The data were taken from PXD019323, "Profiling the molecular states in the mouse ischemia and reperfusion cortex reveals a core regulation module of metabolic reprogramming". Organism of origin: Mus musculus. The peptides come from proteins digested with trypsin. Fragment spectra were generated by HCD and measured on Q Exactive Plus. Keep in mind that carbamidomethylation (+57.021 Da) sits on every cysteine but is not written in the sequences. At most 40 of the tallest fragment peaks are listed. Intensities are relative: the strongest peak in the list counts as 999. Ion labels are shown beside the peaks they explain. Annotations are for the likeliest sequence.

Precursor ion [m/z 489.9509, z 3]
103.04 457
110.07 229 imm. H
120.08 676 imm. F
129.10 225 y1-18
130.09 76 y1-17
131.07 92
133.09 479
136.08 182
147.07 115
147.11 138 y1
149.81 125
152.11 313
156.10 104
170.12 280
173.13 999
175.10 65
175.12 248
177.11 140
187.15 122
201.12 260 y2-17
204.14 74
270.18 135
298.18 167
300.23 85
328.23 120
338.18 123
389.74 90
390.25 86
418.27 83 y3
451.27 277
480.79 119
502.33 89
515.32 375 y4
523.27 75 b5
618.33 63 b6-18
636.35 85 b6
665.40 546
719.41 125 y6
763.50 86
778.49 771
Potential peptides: {"LQHGSILGFPK(lac)AK": "leaning, 75%"}
Observed mass: 1466.831 Da